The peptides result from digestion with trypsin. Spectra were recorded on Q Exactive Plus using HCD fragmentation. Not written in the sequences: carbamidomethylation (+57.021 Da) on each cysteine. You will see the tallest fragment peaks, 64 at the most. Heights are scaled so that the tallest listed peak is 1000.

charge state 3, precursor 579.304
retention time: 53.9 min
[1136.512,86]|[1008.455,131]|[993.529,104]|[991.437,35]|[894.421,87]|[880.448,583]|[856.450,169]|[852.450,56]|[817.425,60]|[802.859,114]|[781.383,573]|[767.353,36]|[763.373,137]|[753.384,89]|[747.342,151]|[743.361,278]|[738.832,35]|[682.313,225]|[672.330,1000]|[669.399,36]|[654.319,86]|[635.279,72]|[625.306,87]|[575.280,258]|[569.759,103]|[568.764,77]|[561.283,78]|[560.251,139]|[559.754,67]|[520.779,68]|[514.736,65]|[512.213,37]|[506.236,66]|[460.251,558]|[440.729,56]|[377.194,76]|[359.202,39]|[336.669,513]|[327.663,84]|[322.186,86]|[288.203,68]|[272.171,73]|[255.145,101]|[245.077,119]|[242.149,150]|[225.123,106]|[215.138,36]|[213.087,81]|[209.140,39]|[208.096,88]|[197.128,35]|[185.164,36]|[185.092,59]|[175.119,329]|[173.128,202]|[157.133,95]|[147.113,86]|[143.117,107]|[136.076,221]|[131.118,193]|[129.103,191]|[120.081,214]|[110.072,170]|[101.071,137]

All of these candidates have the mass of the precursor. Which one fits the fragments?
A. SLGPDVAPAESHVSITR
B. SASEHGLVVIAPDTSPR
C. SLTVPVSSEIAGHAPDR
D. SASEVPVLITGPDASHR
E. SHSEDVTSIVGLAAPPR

Option B.

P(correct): 99%
Ions assigned:
imm H	110.072
y1	175.119
int(SP)	185.092
int(PD)	213.087
y2-NH3	255.145
y2	272.171
y6-H2O 2+	327.663
y6 2+	336.669
y3	359.202
b9 2+	440.729
y4	460.251
b5	512.213
y5	575.280
y6-H2O	654.319
y6	672.330
b7	682.313
y7	743.361
a8	753.384
b8-H2O	763.373
b8	781.383
a9	852.450
y8	856.450
b9	880.448
b10	993.529